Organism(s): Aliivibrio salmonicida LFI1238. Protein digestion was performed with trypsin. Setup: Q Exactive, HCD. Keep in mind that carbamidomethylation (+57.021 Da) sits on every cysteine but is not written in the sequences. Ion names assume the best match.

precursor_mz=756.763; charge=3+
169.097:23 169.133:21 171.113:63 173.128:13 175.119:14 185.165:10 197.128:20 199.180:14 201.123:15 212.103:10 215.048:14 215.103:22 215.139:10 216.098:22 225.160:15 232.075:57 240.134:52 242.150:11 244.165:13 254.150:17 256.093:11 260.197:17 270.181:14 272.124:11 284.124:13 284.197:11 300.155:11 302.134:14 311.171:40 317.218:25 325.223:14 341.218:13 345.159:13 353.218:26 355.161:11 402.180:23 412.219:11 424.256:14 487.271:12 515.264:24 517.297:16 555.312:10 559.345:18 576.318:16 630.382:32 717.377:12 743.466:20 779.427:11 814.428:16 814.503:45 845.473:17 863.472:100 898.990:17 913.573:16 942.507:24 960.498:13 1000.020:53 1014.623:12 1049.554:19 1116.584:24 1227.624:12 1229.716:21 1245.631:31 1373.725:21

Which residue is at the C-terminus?
Lysine [K].

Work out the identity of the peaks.
y2 260.197
y5 559.345
y6 630.382
y7 743.466
y8 814.503
y9 913.573
y10 1014.623
y12 1229.716
b2 232.075
b3 345.159
b4 402.180
b5 515.264
a5 487.271
int(AAE) 272.124
int(IGI) 284.197
int(AEV) 300.155
int(NPV) 311.171
int(TNPV) 412.219

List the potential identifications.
{"ACIGIITNPVNTTVAIAAEVLK": "99%"}

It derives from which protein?
Malate dehydrogenase (mdh, B6EL39), residues 112 to 133.

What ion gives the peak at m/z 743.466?
That's y7 at m/z 743.466, in other words the last 7 residues (IAAEVLK), charge 1+.

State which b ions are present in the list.
b2, b3, b4 and b5.

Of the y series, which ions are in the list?
y2, y5, y6, y7, y8, y9, y10 and y12.